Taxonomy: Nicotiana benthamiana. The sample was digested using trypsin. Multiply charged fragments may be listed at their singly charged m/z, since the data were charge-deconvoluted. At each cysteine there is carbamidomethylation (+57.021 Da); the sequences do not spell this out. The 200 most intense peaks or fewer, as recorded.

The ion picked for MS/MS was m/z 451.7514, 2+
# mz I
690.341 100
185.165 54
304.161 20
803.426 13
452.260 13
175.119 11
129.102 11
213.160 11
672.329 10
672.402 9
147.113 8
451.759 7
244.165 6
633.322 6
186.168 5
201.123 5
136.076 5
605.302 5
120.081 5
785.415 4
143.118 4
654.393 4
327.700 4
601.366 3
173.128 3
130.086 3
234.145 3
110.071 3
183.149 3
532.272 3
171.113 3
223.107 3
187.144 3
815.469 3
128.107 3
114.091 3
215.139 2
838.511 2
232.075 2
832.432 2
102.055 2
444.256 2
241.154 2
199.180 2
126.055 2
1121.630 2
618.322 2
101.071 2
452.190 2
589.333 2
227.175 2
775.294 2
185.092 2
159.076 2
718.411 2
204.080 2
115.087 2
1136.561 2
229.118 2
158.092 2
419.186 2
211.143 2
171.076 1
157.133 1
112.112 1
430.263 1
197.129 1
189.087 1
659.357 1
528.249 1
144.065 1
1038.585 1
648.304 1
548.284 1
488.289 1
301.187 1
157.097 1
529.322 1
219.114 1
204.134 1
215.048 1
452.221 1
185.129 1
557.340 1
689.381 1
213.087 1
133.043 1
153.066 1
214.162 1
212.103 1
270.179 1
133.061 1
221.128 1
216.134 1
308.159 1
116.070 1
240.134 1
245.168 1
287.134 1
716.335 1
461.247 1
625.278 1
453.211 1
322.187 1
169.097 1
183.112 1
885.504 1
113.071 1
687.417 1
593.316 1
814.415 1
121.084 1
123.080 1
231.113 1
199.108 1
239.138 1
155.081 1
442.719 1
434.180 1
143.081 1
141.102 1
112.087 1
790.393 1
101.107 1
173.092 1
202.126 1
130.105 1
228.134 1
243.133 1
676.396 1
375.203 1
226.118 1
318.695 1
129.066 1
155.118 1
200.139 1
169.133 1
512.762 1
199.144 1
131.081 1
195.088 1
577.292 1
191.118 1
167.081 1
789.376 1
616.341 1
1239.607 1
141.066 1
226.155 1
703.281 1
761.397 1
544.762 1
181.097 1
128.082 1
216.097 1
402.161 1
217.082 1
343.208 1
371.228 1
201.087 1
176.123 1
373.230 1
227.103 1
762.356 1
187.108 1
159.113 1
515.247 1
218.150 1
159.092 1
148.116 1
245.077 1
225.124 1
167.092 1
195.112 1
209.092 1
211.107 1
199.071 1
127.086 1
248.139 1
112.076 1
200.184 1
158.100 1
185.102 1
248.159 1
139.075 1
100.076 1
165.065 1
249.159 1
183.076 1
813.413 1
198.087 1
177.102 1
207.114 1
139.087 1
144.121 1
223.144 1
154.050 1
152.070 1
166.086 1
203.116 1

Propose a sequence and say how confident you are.
VIGTLDER
Conf.: 0.99

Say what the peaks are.
m/z 690.34: y6
m/z 185.17: a2
m/z 304.16: y2
m/z 803.43: y7
m/z 175.12: y1
m/z 213.16: b2
m/z 672.33: y6-H2O
m/z 633.32: y5
m/z 186.17: a2 isotope
m/z 201.12: int. LD-CO
m/z 785.42: y7-H2O
m/z 143.12: int. IG-CO
m/z 532.27: y4
m/z 171.11: int. IG
m/z 187.14: int. TL-CO
m/z 215.14: int. TL
m/z 102.06: imm. E
m/z 159.08: int. GT
m/z 229.12: int. LD
m/z 158.09: y1-NH3
m/z 419.19: y3
m/z 197.13: int. TL-H2O
m/z 214.16: b2 isotope
m/z 270.18: b3
m/z 308.16: y5-H2O++
m/z 287.13: y2-NH3
m/z 112.09: imm. R-NH3
m/z 202.13: int. LD-CO isotope
m/z 131.08: int. GT-CO
m/z 141.07: int. GT-H2O
m/z 402.16: y3-NH3
m/z 217.08: int. DE-CO
m/z 371.23: b4
m/z 176.12: y1 isotope
m/z 515.25: y4-NH3
m/z 245.08: int. DE
m/z 144.12: int. IG-CO isotope

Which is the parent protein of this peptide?
Sedoheptulose-1,7-bisphosphatase, chloroplastic (LOC104229188, A0A1U7WNB8, Nicotiana sylvestris), residues 353 to 360; it is shared, with other genes numbering 3.

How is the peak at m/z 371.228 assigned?
The identity of the m/z 371.228 peak is b4: the first 4 residues (VIGT), charge 1+.

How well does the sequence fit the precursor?
That is an error of +1.5 ppm, since the calculated m/z is 451.7507.

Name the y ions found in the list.
y1, y2, y3, y4, y5, y6 and y7.